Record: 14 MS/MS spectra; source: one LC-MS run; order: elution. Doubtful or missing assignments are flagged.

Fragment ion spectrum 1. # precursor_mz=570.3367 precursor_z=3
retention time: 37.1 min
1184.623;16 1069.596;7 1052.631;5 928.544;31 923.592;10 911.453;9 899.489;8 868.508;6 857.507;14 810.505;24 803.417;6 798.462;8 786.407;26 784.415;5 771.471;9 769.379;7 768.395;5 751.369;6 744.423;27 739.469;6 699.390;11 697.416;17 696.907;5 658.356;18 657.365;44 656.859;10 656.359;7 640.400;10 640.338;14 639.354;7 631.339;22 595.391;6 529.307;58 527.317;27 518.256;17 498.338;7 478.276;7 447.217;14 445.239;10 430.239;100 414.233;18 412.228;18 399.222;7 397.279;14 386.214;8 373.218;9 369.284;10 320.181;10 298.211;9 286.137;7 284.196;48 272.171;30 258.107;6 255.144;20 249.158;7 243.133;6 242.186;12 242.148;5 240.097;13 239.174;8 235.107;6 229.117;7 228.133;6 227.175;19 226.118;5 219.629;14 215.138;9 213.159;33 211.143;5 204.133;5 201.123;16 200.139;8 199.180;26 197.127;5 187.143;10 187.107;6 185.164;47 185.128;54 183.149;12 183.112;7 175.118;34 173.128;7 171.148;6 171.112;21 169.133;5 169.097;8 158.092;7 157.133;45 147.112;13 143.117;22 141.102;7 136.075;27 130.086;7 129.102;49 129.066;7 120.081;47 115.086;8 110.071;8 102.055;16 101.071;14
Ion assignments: 175.118 = y1, 272.171 = y2, 373.218 = y3, 430.239 = y4, 529.307 = y5, 657.365 = y6, 786.407 = y7, 899.489 = y8, 1069.596 = y10, 1184.623 = y11, 656.859 = y12++, 798.462 = y15++, 185.128 = b2, 284.196 = b3, 397.279 = b4, 640.400 = b6, 697.416 = b7, 810.505 = b8, 923.592 = b9, 1052.631 = b10, 158.092 = y1-NH3, 255.144 = y2-NH3, 412.228 = y4-H2O, 639.354 = y6-H2O, 640.338 = y6-NH3, 320.181 = y6-H2O++, 768.395 = y7-H2O, 769.379 = y7-NH3, 157.133 = a2, 369.284 = a4, 143.117 = int(AV-CO), 171.112 = int(AV), 185.164 = int(VL-CO), 199.180 = int(LL-CO), 200.139 = int(QV-CO), 213.159 = int(VL), 215.138 = int(LQ(deam)-CO), 227.175 = int(LL), 228.133 = int(QV), 242.186 = int(LK), 243.133 = int(LQ(deam)), 258.107 = int(Q(deam)Q), 286.137 = int(DGL), 399.222 = int(DGLL), 414.233 = int(LKDG), 101.071 = Imm-Q
Likeliest peptide: IAVLKDGLLQ(deam)QVGTPR
Probability correct: 99%
Other candidates: none

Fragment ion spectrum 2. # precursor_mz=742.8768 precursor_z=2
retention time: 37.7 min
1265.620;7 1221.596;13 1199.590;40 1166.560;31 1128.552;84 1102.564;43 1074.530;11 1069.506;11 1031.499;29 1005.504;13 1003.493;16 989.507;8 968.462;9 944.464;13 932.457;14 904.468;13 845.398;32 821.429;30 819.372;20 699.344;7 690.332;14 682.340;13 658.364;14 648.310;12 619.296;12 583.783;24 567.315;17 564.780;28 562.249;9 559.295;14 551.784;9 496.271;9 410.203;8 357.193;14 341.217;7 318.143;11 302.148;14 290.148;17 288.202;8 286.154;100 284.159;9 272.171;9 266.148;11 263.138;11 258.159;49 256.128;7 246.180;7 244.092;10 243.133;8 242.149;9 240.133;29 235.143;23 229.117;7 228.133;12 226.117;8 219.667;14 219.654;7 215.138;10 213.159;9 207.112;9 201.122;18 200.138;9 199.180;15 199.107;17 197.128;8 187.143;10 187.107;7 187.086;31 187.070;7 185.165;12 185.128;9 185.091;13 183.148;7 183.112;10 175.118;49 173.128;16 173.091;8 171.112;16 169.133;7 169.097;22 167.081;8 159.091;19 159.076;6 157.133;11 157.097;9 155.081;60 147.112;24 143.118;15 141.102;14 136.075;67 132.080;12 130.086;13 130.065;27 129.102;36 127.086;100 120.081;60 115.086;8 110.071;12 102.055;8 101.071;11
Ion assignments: 175.118 = y1, 619.296 = y6, 690.332 = y7, 819.372 = y8, 932.457 = y9, 1003.493 = y10, 1074.530 = y11, 1221.596 = y12, 263.138 = b2, 410.203 = b3, 235.143 = a2, 102.055 = Imm-E, 120.081 = Imm-F, 136.075 = Imm-Y
Likeliest peptide: YVFAAIEAGC(cam)GAVR isolated at M+1
Probability correct: 95%
Other candidates: none

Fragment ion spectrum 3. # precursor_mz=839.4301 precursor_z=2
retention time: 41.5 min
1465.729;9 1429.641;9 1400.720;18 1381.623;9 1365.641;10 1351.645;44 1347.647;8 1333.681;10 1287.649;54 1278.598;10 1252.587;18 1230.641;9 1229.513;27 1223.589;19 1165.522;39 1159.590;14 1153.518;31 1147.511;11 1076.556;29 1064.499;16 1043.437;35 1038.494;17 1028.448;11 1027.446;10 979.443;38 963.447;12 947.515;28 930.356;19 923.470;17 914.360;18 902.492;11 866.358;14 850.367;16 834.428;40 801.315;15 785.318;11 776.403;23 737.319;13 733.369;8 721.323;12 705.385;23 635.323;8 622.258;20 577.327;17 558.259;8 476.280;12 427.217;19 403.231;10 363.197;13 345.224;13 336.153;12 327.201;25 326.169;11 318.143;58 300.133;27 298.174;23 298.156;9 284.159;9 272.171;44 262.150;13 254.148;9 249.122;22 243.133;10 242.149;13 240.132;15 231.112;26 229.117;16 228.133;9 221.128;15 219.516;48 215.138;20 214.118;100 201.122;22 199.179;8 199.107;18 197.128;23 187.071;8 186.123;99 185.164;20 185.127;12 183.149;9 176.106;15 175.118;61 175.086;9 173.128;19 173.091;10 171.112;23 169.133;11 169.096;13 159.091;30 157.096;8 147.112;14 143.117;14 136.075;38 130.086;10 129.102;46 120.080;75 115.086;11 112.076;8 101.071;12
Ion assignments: nothing assigned
Likeliest peptide: unidentified

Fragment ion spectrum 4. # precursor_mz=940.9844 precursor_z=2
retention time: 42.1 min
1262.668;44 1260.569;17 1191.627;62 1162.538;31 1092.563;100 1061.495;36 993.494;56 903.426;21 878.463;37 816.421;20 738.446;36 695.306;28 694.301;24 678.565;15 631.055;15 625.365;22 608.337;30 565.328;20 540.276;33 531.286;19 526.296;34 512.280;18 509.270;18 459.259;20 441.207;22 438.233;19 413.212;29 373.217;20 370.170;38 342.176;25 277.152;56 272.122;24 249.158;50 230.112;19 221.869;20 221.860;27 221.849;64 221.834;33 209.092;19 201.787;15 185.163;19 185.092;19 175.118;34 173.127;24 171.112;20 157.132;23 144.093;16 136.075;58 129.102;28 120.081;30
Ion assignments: 175.118 = y1, 373.217 = y3, 531.286 = y5, 878.463 = y8, 993.494 = y9, 1092.563 = y10, 1191.627 = y11, 1262.668 = y12, 816.421 = y16++, 370.170 = int(PSGQ), 441.207 = int(PSGQA), 540.276 = int(PSGQAV), 120.081 = Imm-F
Likeliest peptide: FTPSGQAVVDFTVASTPR isolated at M+1
Probability correct: 99%
Other candidates: none

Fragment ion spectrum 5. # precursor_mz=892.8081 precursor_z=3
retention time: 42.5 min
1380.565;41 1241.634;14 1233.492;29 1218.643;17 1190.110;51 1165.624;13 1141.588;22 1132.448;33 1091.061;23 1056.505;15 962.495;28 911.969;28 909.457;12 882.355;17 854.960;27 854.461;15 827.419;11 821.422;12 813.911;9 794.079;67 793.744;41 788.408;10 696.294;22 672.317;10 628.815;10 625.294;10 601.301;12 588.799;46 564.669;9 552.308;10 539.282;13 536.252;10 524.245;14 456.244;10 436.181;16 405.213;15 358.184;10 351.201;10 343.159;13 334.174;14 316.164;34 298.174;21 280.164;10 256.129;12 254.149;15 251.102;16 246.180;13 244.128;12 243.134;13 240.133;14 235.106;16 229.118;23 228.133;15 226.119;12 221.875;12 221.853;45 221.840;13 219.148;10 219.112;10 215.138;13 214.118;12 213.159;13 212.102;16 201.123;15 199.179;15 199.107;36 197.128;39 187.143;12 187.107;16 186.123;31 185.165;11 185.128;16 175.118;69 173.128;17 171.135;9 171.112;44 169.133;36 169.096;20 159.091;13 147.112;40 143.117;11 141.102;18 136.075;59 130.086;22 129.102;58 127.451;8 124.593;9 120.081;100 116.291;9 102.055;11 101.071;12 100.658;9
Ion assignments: 147.112 = y1, 246.180 = y2, 1218.643 = y11, 911.969 = y16++, 962.495 = y17++, 1091.061 = y20++, 1141.588 = y21++, 1190.110 = y22++, 793.744 = y22+++, 197.128 = b2, 298.174 = b3, 854.461 = b9, 129.102 = y1-H2O, 130.086 = y1-NH3, 316.164 = y6-NH3++, 280.164 = b3-H2O, 169.133 = a2, 256.129 = int(PTG), 343.159 = int(PTGS), 456.244 = int(PTGSL), 101.071 = Imm-Q, 102.055 = Imm-E, 120.081 = Imm-F, 794.079 = y22+++ iso1
Likeliest peptide: VPTPTGSLTDLTFQAEK(me)EVSVESVK
Probability correct: 20%
Other candidates: VPTPTGSLTDLTFQAEKEVSVE(me)SVK (prob. 5%); VPTPTGSLTDLTFQAE(me)KEVSVESVK (prob. 5%); VPTPTGSLTDLTFQAEKE(me)VSVESVK (prob. 5%)
Localization is not certain.

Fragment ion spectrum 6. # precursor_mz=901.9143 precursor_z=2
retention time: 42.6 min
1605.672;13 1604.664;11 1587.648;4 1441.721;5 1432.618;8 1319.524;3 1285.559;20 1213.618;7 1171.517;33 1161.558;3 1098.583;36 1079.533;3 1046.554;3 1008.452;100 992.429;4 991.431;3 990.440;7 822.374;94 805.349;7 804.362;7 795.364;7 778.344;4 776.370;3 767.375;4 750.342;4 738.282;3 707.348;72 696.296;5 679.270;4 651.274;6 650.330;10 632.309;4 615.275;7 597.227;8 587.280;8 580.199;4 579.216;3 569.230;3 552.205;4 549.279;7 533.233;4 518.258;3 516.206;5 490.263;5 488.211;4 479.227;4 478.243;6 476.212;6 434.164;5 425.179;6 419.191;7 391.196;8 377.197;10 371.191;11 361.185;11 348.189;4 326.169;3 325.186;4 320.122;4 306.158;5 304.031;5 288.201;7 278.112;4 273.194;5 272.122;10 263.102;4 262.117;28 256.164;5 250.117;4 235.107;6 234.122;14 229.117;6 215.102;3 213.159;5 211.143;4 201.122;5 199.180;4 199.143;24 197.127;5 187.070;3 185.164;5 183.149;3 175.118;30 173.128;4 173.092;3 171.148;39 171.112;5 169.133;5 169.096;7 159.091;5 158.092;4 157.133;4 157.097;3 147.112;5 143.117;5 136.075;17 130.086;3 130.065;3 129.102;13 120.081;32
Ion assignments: nothing assigned
Likeliest peptide: none found

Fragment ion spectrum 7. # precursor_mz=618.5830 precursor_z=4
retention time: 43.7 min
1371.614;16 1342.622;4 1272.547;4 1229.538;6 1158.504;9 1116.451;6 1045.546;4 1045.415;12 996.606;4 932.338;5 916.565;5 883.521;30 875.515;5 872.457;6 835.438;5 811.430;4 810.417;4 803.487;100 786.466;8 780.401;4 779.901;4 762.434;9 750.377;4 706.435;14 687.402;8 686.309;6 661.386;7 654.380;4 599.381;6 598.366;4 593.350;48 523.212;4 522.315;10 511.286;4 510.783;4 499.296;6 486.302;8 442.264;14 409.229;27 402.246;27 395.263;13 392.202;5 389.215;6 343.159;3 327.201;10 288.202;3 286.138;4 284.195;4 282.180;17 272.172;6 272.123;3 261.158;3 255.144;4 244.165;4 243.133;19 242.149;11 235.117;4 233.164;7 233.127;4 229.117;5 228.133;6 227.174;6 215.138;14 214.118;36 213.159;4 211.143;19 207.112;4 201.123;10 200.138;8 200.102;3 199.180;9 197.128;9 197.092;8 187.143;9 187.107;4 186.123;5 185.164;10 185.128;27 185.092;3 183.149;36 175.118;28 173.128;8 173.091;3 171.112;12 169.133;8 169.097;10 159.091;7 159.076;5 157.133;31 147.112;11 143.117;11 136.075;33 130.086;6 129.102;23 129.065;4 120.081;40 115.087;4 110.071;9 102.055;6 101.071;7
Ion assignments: 175.118 = y1, 409.229 = y3, 522.315 = y4, 593.350 = y5, 706.435 = y6, 803.487 = y7, 402.246 = y7++, 916.565 = y8, 214.118 = b2, 327.201 = b3, 1371.614 = b13, 686.309 = b13++, 392.202 = y3-NH3, 786.466 = y7-NH3, 197.092 = b2-NH3, 186.123 = a2, 228.133 = int(GGL), 242.149 = int(GLA), 282.180 = int(ALP), 284.195 = int(IIG), 343.159 = int(N(deam)GGL), 395.263 = int(LALP), 102.055 = Imm-E, 110.071 = Imm-H, 136.075 = Imm-Y
Likeliest peptide: VNIIGEHTDYN(deam)GGLALPIALPHR
Probability correct: 90%
Other candidates: none

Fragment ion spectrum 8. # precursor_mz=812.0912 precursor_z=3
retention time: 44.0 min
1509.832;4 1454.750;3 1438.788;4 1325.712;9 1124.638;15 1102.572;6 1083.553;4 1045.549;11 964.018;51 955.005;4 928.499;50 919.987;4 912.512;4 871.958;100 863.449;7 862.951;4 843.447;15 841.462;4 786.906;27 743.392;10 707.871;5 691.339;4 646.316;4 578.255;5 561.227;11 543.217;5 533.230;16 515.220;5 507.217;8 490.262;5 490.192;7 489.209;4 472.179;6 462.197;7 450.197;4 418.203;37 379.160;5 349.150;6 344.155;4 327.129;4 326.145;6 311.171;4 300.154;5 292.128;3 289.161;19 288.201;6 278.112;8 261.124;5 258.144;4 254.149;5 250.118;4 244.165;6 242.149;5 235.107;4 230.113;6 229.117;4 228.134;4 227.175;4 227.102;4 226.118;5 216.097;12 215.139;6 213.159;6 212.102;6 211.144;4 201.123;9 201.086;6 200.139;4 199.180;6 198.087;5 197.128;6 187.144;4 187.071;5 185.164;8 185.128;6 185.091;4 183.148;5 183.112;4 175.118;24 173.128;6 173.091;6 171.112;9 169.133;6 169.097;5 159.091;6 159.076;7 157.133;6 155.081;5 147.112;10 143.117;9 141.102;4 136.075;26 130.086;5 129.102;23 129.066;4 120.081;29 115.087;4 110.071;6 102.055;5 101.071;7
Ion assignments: 175.118 = y1, 289.161 = y2, 418.203 = y3, 533.230 = y4, 707.871 = y13++, 743.392 = y14++, 786.906 = y15++, 843.447 = y16++, 871.958 = y17++, 928.499 = y18++, 964.018 = y19++, 1045.549 = y20++, 1102.572 = y21++, 129.066 = b2, 230.113 = b3, 344.155 = b4, 507.217 = b5, 578.255 = b6, 691.339 = b7, 515.220 = y4-H2O, 1083.553 = y10-NH3, 862.951 = y17-H2O++, 863.449 = y17-NH3++, 919.987 = y18-NH3++, 955.005 = y19-H2O++, 212.102 = b3-H2O, 326.145 = b4-H2O, 327.129 = b4-NH3, 489.209 = b5-H2O, 490.192 = b5-NH3, 561.227 = b6-NH3, 101.071 = a2, 143.117 = int(IG-CO), 155.081 = int(AT-H2O), 157.133 = int(AI-CO), 159.076 = int(SA), 171.112 = int(IG), 173.091 = int(AT), 173.128 = int(LS-CO), 183.112 = int(LS-H2O), 185.128 = int(AI), 185.164 = int(VL-CO), 198.087 = int(TN-H2O), 200.139 = int(NI-CO), 201.123 = int(LS), 213.159 = int(VL), 216.097 = int(TN), 228.134 = int(NI), 235.107 = int(YA), 242.149 = int(AIG), 250.118 = int(NY-CO), 258.144 = int(GLS), 278.112 = int(NY), 349.150 = int(NYA), 379.160 = int(TNY), 450.197 = int(ATNY), 102.055 = Imm-E, 136.075 = Imm-Y
Likeliest peptide: GATNYAIGLSASNIAGAVLRDENR isolated at M+1
Probability correct: 98%
Other candidates: none

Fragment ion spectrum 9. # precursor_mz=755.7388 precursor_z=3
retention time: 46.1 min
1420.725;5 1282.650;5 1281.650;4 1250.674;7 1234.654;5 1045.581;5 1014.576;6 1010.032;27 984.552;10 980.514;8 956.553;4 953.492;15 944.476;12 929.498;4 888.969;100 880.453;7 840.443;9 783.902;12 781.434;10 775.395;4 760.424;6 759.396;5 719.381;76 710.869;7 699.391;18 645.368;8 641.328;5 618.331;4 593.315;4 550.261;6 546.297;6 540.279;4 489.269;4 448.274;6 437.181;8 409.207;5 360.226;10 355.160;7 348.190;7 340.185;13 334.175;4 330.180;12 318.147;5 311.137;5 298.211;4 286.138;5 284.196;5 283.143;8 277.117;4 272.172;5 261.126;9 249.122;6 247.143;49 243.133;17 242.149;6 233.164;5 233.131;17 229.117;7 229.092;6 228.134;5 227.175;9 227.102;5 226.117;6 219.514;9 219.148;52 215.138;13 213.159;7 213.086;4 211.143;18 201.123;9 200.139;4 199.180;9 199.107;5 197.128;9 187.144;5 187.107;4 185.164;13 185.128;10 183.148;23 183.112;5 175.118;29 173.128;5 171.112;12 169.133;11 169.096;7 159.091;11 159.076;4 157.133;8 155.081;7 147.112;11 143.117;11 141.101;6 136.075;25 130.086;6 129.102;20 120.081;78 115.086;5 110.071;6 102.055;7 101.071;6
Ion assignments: nothing assigned
Likeliest peptide: unknown

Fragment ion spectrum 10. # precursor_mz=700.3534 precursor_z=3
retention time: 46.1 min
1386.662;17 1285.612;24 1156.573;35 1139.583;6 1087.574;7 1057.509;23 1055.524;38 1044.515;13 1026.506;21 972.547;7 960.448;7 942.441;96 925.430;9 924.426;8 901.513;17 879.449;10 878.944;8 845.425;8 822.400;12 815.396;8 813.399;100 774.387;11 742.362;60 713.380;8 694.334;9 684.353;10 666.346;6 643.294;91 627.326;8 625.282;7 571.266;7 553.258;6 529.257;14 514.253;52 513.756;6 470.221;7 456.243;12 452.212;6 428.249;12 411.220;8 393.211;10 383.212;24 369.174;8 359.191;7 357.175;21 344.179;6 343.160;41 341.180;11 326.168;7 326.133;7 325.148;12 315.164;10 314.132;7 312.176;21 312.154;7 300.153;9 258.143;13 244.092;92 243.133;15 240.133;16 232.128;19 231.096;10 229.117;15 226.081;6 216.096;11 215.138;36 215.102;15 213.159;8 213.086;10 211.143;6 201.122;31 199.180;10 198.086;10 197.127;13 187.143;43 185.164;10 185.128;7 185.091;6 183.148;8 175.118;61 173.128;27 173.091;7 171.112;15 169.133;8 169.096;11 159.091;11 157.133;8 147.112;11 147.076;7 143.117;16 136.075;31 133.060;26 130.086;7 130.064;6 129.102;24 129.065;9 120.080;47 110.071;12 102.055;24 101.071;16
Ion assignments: 175.118 = y1, 312.176 = y2, 383.212 = y3, 514.253 = y4, 643.294 = y5, 742.362 = y6, 813.399 = y7, 942.441 = y8, 1055.524 = y9, 1156.573 = y10, 1285.612 = y11, 1386.662 = y12, 822.400 = y15++, 878.944 = y16++, 215.102 = b2, 343.160 = b3, 456.243 = b4, 713.380 = b7, 1044.515 = b10, 625.282 = y5-H2O, 924.426 = y8-H2O, 325.148 = b3-H2O, 326.133 = b3-NH3, 1026.506 = b10-H2O, 1139.583 = b11-H2O, 315.164 = a3, 428.249 = a4, 143.117 = int(IG-CO), 171.112 = int(IG), 173.128 = int(SL-CO), 187.143 = int(LT-CO), 197.127 = int(LT-H2O), 201.122 = int(SL), 213.086 = int(TE-H2O), 215.138 = int(LT), 216.096 = int(N(deam)Q-CO), 229.117 = int(VE), 231.096 = int(TE), 240.133 = int(IGS-H2O), 243.133 = int(LE), 244.092 = int(N(deam)Q), 258.143 = int(IGS), 300.153 = int(EAV), 326.168 = int(LTE-H2O), 344.179 = int(LTE), 357.175 = int(N(deam)QI), 359.191 = int(GSLT), 101.071 = Imm-Q, 102.055 = Imm-E, 110.071 = Imm-H, 879.449 = y16++ iso1, 925.430 = y8-H2O iso1
Likeliest peptide: VN(deam)QIGSLTETLEAVEMAHR
Probability correct: 95%
Other candidates: none

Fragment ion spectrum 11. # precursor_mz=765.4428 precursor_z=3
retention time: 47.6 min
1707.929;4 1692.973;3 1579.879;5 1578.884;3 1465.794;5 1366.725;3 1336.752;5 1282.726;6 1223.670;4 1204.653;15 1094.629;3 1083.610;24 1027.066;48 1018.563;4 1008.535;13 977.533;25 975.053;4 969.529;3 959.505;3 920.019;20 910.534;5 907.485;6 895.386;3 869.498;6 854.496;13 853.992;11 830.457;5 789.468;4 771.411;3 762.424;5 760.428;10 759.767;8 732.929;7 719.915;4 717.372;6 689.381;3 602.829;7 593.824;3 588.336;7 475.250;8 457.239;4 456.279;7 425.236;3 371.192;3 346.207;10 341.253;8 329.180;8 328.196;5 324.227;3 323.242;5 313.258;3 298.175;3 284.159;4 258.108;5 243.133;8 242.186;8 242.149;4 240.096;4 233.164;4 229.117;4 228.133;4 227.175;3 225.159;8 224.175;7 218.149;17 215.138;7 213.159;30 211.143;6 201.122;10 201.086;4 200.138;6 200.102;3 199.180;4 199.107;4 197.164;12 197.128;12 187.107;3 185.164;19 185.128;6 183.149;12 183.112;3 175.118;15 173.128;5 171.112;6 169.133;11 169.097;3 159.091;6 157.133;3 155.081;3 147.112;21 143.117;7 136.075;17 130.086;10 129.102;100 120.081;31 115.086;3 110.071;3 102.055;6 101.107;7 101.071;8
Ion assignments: 147.112 = y1, 218.149 = y2, 346.207 = y3, 475.250 = y4, 588.336 = y5, 717.372 = y6, 830.457 = y7, 959.505 = y8, 1282.726 = y11, 719.915 = y12++, 869.498 = y14++, 242.186 = b2, 341.253 = b3, 456.279 = b4, 129.102 = y1-H2O, 130.086 = y1-NH3, 200.138 = y2-H2O, 201.122 = y2-NH3, 328.196 = y3-H2O, 329.180 = y3-NH3, 457.239 = y4-H2O, 224.175 = b2-H2O, 225.159 = b2-NH3, 323.242 = b3-H2O, 324.227 = b3-NH3, 101.107 = a1, 313.258 = a3, 371.192 = int(IEQ), 101.071 = Imm-Q, 102.055 = Imm-E, 159.091 = Imm-W
Likeliest peptide: KLVDVWLRPLLEIEIEQAK isolated at M+2
Probability correct: 90%
Other candidates: none

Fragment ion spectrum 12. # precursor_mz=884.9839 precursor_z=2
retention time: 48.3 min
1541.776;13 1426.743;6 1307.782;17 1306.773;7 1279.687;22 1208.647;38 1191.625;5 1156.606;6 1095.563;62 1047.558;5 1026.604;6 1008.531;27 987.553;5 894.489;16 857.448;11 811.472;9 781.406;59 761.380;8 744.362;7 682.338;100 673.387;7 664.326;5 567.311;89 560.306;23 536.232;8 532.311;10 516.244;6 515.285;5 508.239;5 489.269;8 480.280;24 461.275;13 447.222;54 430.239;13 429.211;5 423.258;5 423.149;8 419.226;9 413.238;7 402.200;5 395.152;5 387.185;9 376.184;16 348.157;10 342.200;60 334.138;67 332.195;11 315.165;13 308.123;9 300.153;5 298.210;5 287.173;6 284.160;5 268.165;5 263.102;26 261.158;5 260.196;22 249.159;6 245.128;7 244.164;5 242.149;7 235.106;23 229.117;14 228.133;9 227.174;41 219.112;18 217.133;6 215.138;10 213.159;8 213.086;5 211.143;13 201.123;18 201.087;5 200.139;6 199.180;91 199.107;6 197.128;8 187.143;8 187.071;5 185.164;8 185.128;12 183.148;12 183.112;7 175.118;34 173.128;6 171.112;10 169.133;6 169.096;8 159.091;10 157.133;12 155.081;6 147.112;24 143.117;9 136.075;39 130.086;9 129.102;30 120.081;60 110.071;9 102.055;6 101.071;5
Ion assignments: 147.112 = y1, 260.196 = y2, 423.258 = y3, 480.280 = y4, 567.311 = y5, 682.338 = y6, 781.406 = y7, 894.489 = y8, 1008.531 = y9, 1095.563 = y10, 1208.647 = y11, 1279.687 = y12, 1426.743 = y13, 1541.776 = y14, 227.174 = b2, 342.200 = b3, 489.269 = b4, 560.306 = b5, 673.387 = b6, 987.553 = b9, 129.102 = y1-H2O, 130.086 = y1-NH3, 664.326 = y6-H2O, 1191.625 = y11-NH3, 199.180 = a2, 461.275 = a4, 532.311 = a5, 157.133 = int(AL-CO), 173.128 = int(LS-CO), 183.112 = int(LS-H2O), 185.128 = int(AL), 185.164 = int(IV-CO), 200.139 = int(NI-CO), 201.123 = int(LS), 213.159 = int(IV), 219.112 = int(FA), 228.133 = int(NI), 229.117 = int(ID), 235.106 = int(DF-CO), 263.102 = int(DF), 308.123 = int(SGY), 315.165 = int(LSN), 332.195 = int(FAL), 334.138 = int(DFA), 376.184 = int(IDF), 419.226 = int(FALS), 423.149 = int(N(deam)SGY), 447.222 = int(IDFA), 120.081 = Imm-F, 136.075 = Imm-Y
Likeliest peptide: LIDFALSNIVN(deam)SGYLK isolated at M+1
Probability correct: 90%
Other candidates: none

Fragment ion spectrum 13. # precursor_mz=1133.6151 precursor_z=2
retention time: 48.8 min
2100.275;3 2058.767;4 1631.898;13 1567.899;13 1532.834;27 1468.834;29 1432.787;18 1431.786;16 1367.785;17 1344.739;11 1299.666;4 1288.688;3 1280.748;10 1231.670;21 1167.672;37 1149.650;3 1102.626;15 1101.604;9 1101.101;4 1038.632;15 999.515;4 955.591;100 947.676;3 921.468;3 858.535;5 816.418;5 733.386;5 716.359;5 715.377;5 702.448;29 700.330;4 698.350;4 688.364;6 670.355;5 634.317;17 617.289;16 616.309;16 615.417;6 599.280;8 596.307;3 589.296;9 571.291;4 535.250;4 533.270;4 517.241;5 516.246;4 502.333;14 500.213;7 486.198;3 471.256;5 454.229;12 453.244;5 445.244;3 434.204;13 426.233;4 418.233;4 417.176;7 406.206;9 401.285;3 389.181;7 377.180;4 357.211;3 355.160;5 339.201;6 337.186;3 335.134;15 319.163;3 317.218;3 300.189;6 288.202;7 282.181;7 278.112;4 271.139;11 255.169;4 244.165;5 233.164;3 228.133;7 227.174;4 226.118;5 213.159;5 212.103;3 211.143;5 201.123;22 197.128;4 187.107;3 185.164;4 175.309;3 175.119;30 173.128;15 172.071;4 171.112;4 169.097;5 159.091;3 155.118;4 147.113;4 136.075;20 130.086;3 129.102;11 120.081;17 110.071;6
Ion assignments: 175.119 = y1, 288.202 = y2, 401.285 = y3, 502.333 = y4, 615.417 = y5, 702.448 = y6, 858.535 = y8, 955.591 = y9, 1102.626 = y10, 1231.670 = y11, 1344.739 = y12, 1431.786 = y13, 1532.834 = y14, 1631.898 = y15, 201.123 = b2, 300.189 = b3, 357.211 = b4, 471.256 = b5, 634.317 = b6, 733.386 = b7, 921.468 = b9, 1038.632 = y10-CH4SO, 1167.672 = y11-CH4SO, 1280.748 = y12-CH4SO, 1367.785 = y13-CH4SO, 1468.834 = y14-CH4SO, 1567.899 = y15-CH4SO, 282.181 = b3-H2O, 339.201 = b4-H2O, 453.244 = b5-H2O, 454.229 = b5-NH3, 616.309 = b6-H2O, 617.289 = b6-NH3, 715.377 = b7-H2O, 716.359 = b7-NH3, 816.418 = b8-H2O, 173.128 = a2, 169.097 = int(VS-H2O), 172.071 = int(GN), 185.164 = int(LV-CO), 187.107 = int(VS), 213.159 = int(LV), 227.174 = int(LL), 271.139 = int(VGN), 278.112 = int(NY), 335.134 = int(GNY), 377.180 = int(NYV), 434.204 = int(VGNY), 136.075 = Imm-Y, 1432.787 = y13 iso1
Likeliest peptide: SLVGNYVTSLEM(ox)PGVSITLLR isolated at M+1
Probability correct: 99%
Other candidates: none

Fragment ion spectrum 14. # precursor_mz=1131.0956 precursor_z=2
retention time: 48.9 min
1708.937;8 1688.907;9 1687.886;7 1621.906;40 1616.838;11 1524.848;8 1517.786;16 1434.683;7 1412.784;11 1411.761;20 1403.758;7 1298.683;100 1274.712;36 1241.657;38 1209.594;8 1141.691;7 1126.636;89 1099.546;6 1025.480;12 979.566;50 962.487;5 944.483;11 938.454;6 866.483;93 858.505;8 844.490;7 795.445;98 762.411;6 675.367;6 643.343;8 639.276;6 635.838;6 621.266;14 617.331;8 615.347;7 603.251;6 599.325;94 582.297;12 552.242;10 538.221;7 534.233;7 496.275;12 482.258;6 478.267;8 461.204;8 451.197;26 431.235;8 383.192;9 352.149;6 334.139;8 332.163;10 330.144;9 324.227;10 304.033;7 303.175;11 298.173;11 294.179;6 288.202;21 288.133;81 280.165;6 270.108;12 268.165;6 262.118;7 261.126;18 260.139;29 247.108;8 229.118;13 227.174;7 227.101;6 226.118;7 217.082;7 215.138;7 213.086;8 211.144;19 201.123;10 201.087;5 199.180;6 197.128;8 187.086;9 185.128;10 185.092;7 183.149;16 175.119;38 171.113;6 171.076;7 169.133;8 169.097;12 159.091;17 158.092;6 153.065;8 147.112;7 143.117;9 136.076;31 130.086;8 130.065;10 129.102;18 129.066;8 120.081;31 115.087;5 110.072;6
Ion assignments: 175.119 = y1, 303.175 = y2, 431.235 = y3, 599.325 = y5, 795.445 = y7, 866.483 = y8, 979.566 = y9, 1126.636 = y10, 1241.657 = y11, 1298.683 = y12, 1411.761 = y13, 1524.848 = y14, 1621.906 = y15, 1708.937 = y16, 288.133 = b2, 451.197 = b3, 552.242 = b4, 639.276 = b5, 962.487 = b8, 158.092 = y1-NH3, 582.297 = y5-NH3, 534.233 = b4-H2O, 621.266 = b5-H2O, 944.483 = b8-H2O, 260.139 = a2, 143.117 = int(LG-CO), 169.097 = int(AP), 169.133 = int(PV-CO), 171.113 = int(LG), 183.149 = int(PL-CO), 185.092 = int(SP), 185.128 = int(IA), 197.128 = int(PV), 199.180 = int(LL-CO), 211.144 = int(PL), 227.174 = int(LL), 268.165 = int(APV), 280.165 = int(SPL-H2O), 294.179 = int(PVP), 298.173 = int(SPL), 324.227 = int(PLL), 334.139 = int(YTS-H2O), 352.149 = int(YTS), 496.275 = int(PLLGD), 643.343 = int(PLLGDF), 120.081 = Imm-F, 136.076 = Imm-Y, 159.091 = Imm-W
Likeliest peptide: TWYTSPLLGDFIAPVPAQQR isolated at M+1
Probability correct: 99%
Other candidates: none

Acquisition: The proteins underwent trypsin digestion.